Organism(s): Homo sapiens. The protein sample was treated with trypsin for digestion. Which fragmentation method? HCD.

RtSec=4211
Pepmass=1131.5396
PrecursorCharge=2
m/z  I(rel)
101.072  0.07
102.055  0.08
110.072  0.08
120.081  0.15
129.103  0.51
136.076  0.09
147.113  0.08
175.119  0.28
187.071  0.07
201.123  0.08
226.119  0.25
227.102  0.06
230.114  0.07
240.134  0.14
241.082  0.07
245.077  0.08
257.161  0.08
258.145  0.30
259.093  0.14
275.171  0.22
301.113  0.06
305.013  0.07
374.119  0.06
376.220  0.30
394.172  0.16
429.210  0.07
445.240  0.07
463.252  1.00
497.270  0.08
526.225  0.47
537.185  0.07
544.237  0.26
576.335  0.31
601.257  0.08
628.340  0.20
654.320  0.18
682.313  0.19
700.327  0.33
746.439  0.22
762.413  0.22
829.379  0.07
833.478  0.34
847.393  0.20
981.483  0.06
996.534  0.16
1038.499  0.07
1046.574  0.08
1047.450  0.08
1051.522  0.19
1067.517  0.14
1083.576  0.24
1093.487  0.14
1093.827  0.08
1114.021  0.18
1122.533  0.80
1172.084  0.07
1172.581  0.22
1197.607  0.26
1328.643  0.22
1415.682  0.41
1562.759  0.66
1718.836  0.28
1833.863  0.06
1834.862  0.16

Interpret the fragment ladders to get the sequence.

Precursor: m/z 1131.5396; charge: 2+; neutral mass: 2261.065 Da.

y series, reading in from the C-terminus, initial value water plus a proton (19.018):
y1 147.113: +128.095 = K
y2 275.171: +128.058 = Q
y3 376.220: +101.049 = T
y4 463.252: +87.032 = S
y5 576.335: +113.083 = L/I
y7 746.439: +170.104 = a gap that may be A + V, or G + L/I (this step gives no order)
y8 833.478: +87.039 = S
y9 996.534: +163.056 = Y
y10 1083.576: +87.042 = S
y11 1197.607: +114.031 = N
y12 1328.643: +131.036 = M
y13 1415.682: +87.039 = S
y14 1562.759: +147.077 = F
y16 1718.836: +156.077 = a gap that may be G + V (this step gives no order)
y17 1833.863: +115.027 = D
Final y -> MH+: 428.21 = an unresolved gap

Start at 1.007 (a proton) and follow the b series from the N-terminus:
b? 187.071: +186.064 = a gap that may be W, or A + D, or E + G (this step gives no order)
b? 301.113: +114.042 = N
b? 429.210: +128.097 = K
b? 544.237: +115.027 = D
b? 601.257: +57.020 = G
b? 700.327: +99.070 = V
b? 847.393: +147.066 = F

So far the sequence reads <186.064>NKDGVFSMNSYS<170.104>LSTQK, with masses in place of the unread parts. Leu and Ile weigh the same, so both are written L.

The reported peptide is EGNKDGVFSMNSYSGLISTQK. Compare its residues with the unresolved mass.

Gap 186.064 -> EG (186.064)
Gap 170.104 -> GL (170.106)
Total: 2261.063 Da calculated, 2261.065 Da from the precursor.

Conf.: 99%
Assigned peaks: immonium Q = 101.072; a1 = 102.055; immonium F = 120.081; y1-H2O = 129.103; immonium Y = 136.076; y1 = 147.113; b2 = 187.071; int IS = 201.123; int TQ = 230.114; y2-H2O = 257.161; y2-NH3 = 258.145; y2 = 275.171; b3 = 301.113; y3 = 376.220; b4 = 429.210; y4-H2O = 445.240; y4 = 463.252; b5-H2O = 526.225; b5 = 544.237; y5 = 576.335; b6 = 601.257; b7-H2O = 682.313; b7 = 700.327; y7 = 746.439; b8-H2O = 829.379; y8 = 833.478; b8 = 847.393; y18^2 = 981.483; y9 = 996.534; y19^2 = 1038.499; b10-H2O = 1047.450; y10 = 1083.576; precursor-H2O^2 = 1122.533; y11 = 1197.607; y12 = 1328.643; y13 = 1415.682; y14 = 1562.759; y16 = 1718.836; y17 = 1833.863